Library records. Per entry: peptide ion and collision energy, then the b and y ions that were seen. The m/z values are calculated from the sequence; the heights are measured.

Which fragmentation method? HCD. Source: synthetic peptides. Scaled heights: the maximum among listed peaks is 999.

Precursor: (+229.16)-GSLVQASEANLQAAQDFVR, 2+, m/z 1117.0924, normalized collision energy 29
586.376: 999 [b4];
421.256: 909 [y3];
714.435: 789 [b5];
1647.808: 759 [y15];
487.308: 729 [b3];
1519.750: 699 [y14];
1448.713: 679 [y13];
785.472: 539 [b6];
1232.638: 509 [y11];
1001.547: 440 [b8];
1746.877: 440 [y16];
1812.929: 410 [b16];
1186.627: 400 [b10];
175.119: 350 [y1];
1072.584: 350 [b9];
1427.769: 310 [b12];
1299.711: 300 [b11];
1161.601: 290 [y10];
374.224: 280 [b2];
806.416: 270 [y7];
934.474: 270 [y8];
735.378: 260 [y6];
872.504: 260 [b7];
1498.806: 260 [b13];
1361.681: 210 [y12];
1569.843: 180 [b14];
287.192: 140 [b1];
536.283: 130 [y4];
1859.961: 130 [y17];
664.341: 110 [y5];
1946.993: 110 [y18];
274.187: 80 [y2];
1697.902: 70 [b15]

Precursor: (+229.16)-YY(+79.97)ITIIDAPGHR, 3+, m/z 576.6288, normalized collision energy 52
393.234: 999 [b1];
636.263: 929 [b2];
175.119: 529 [y1];
537.289: 470 [y5];
466.252: 280 [y4];
749.347: 220 [b3];
369.199: 160 [y3];
652.316: 140 [y6];
233.630: 90 [y4++];
312.178: 80 [y2];
850.395: 70 [b4];
765.400: 40 [y7];
185.103: 10 [y3++]

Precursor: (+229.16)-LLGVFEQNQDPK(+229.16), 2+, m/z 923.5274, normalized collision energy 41
473.328: 999 [y2];
343.254: 360 [b1];
513.360: 350 [b3];
612.428: 190 [b4];
456.338: 170 [b2];
376.276: 160 [y1];
759.497: 80 [b5];
888.539: 60 [b6];
588.355: 20 [y3];
1016.598: 20 [b7];
1373.726: 20 [b10];
830.457: 10 [y5];
1130.641: 10 [b8]

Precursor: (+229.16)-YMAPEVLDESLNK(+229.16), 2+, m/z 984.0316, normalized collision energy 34
595.311: 999 [b3];
524.274: 799 [b2];
690.435: 699 [y4];
393.234: 599 [b1];
1372.752: 599 [y10];
376.276: 450 [y1];
819.477: 350 [y5];
490.319: 250 [y2];
821.406: 200 [b5];
920.475: 200 [b6];
934.504: 200 [y6];
1047.588: 200 [y7];
1148.586: 200 [b8];
1443.789: 150 [y11];
603.403: 100 [y3];
1033.559: 100 [b7];
1146.657: 100 [y8];
1574.830: 100 [y12];
1364.661: 50 [b10]

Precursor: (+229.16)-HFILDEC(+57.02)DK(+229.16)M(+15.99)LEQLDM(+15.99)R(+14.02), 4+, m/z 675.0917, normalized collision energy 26
588.634: 999 [b10+++];
669.342: 979 [b12+++];
692.340: 909 [y5];
539.622: 809 [b9+++];
627.382: 789 [b3];
514.298: 759 [b2];
428.250: 729 [b5++];
492.771: 549 [b6++];
314.194: 529 [b3++];
564.281: 509 [y4];
821.382: 500 [y6];
979.447: 490 [y13++];
808.929: 480 [b9++];
370.736: 420 [b4++];
336.170: 370 [y2];
882.447: 360 [b10++];
451.197: 340 [y3];
857.412: 320 [y11++];
1035.989: 290 [y14++];
367.229: 270 [b1];
740.466: 270 [b4];
777.397: 260 [y10++];
934.466: 250 [y7];
719.883: 240 [y9++];
855.493: 230 [b5];
189.135: 210 [y1];
626.328: 210 [b11+++];
630.300: 210 [b8++];
257.652: 160 [b2++];
572.787: 160 [b7++];
921.933: 160 [y12++];
653.300: 150 [y13+++];
690.995: 140 [y14+++];
712.029: 130 [b13+++];
938.989: 130 [b11++];
1003.510: 120 [b12++];
541.254: 100 [y8++];
346.673: 90 [y5++];
571.944: 70 [y11+++];
480.258: 40 [y9+++]

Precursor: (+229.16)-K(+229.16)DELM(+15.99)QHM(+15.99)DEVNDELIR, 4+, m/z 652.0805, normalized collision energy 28
583.285: 999 [b10+++];
759.400: 939 [y6];
610.341: 785 [b6++];
540.271: 761 [b9+++];
501.928: 714 [b8+++];
452.916: 630 [b7+++];
616.307: 630 [b11+++];
1102.537: 571 [y9];
175.119: 523 [y1];
530.330: 511 [y4];
678.871: 511 [b7++];
351.731: 488 [b2++];
858.468: 476 [y7];
645.357: 380 [y5];
987.511: 369 [y8];
692.664: 321 [b13+++];
625.290: 297 [y10++];
654.322: 226 [b12+++];
546.312: 214 [b5++];
693.820: 214 [y11++];
735.678: 202 [b14+++];
401.287: 190 [y3];
288.203: 155 [y2];
416.252: 131 [b3++];
1249.573: 131 [y10];
472.794: 95 [b4++];
773.373: 95 [b15+++];
874.423: 95 [b10++];
294.218: 83 [b1++]

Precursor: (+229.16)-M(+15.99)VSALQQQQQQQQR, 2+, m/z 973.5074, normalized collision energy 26
1199.588: 999 [y9];
377.206: 500 [b1];
476.274: 500 [b2];
747.427: 500 [b5];
1071.529: 500 [y8];
1470.741: 500 [y12]

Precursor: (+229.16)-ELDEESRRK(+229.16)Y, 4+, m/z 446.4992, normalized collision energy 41
359.213: 999 [b1];
587.324: 959 [b3];
472.297: 350 [b2];
182.081: 240 [y1];
313.529: 240 [y5+++];
716.366: 240 [b4];
399.558: 190 [y7+++];
539.339: 160 [y2];
356.543: 90 [y6+++];
712.888: 70 [y9++];
845.409: 70 [b5];
656.346: 60 [y8++];
284.519: 50 [y4+++];
348.224: 50 [y3++];
475.595: 50 [y9+++];
544.775: 50 [b7++];
598.833: 50 [y7++];
622.825: 50 [b8++];
469.790: 40 [y5++]

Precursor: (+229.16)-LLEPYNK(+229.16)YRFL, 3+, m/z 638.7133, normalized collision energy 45
585.381: 999 [b3];
343.254: 859 [b1];
456.338: 689 [b2];
665.379: 200 [y8++];
1329.752: 150 [y8];
279.170: 80 [y2];
598.335: 80 [y4];
435.271: 70 [y3];
658.903: 70 [b7++];
682.434: 40 [b4];
729.901: 40 [y9++];
845.497: 40 [b5];
959.540: 40 [b6];
132.102: 30 [y1];
786.443: 30 [y10++];
1069.636: 30 [y6];
1232.699: 30 [y7];
1458.794: 30 [y9];
955.593: 20 [y5];
1571.878: 20 [y10];
616.853: 10 [y7++]

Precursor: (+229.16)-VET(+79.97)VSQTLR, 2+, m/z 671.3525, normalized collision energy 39
175.119: 999 [y1];
329.239: 509 [b1];
458.281: 400 [b2];
703.410: 400 [y6];
604.341: 290 [y5];
288.203: 160 [y2];
389.251: 110 [y3];
517.309: 80 [y4]

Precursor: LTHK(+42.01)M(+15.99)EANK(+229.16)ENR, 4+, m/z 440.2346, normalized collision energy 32
289.162: 999 [y2];
548.949: 999 [y11+++];
445.256: 809 [y5++];
480.775: 599 [y6++];
175.119: 450 [y1];
515.266: 450 [y10+++];
545.296: 450 [y7++];
703.867: 450 [y9++];
418.204: 400 [y3];
618.814: 190 [y8++];
388.235: 180 [y4++];
492.234: 180 [b8++];
215.139: 160 [b2];
528.607: 110 [b11+++];
352.198: 100 [b3];
399.694: 100 [b6++];
335.173: 50 [b5++];
669.339: 50 [b5];
469.580: 30 [y9+++];
670.863: 30 [b9++];
798.381: 30 [b6]

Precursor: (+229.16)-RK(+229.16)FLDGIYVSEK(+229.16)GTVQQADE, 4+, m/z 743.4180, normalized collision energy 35
559.858: 999 [b5++];
148.060: 637 [y1];
263.087: 538 [y2];
726.442: 417 [b8++];
761.454: 329 [b14+++];
644.911: 296 [b7++];
517.654: 220 [b9+++];
794.477: 198 [b15+++];
708.764: 165 [b12+++];
386.271: 154 [b1];
484.631: 154 [b8+++];
775.977: 143 [b9++];
588.369: 132 [b6++];
727.771: 121 [b13+++];
373.574: 88 [b5+++];
334.124: 77 [y3];
837.163: 77 [b16+++];
819.493: 66 [b10++];
898.467: 66 [y14++];
430.276: 55 [b7+++];
546.664: 55 [b10+++];
879.849: 55 [b17+++];
462.183: 44 [y4];
502.344: 44 [b4++];
392.582: 22 [b6+++]

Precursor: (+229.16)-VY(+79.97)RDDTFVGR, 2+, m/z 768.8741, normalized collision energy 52
175.119: 999 [y1];
329.239: 599 [b1];
232.140: 370 [y2];
579.325: 360 [y5];
572.268: 210 [b2];
331.209: 160 [y3];
479.715: 160 [b5++];
478.277: 130 [y4];
694.352: 100 [y6];
728.369: 40 [b3];
809.379: 30 [y7];
843.396: 30 [b4];
958.423: 30 [b5];
530.239: 20 [b6++]